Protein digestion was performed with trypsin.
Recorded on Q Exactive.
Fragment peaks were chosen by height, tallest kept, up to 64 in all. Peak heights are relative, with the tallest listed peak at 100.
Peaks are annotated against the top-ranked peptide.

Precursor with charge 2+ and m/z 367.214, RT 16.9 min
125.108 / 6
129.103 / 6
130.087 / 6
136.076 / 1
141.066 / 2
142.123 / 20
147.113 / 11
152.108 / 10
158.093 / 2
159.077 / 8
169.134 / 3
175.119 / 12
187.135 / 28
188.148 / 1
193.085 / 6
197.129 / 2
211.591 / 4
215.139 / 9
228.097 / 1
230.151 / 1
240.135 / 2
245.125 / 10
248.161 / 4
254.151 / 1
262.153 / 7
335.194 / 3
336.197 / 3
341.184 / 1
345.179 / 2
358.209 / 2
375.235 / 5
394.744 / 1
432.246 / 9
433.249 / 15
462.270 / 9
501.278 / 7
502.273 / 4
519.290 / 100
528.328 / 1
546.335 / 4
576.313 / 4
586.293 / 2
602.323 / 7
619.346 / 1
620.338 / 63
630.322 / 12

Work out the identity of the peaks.
ion	m/z
internal-TG-H2O	141.066
y1-NH3	158.093
internal-TG	159.077
y1	175.119
b2-H2O	197.129
b2	215.139
y2-NH3	245.125
b3-H2O	254.151
y2	262.153
b4-H2O	341.184
internal-GSIS	345.179
precursor-H2O^2+	358.209
y3	375.235
y4	462.270
y5-H2O	501.278
y5	519.290
y6-H2O	602.323
y6	620.338

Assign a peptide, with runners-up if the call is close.
LTGSISR
Chance of being right: 99%
Could also be: none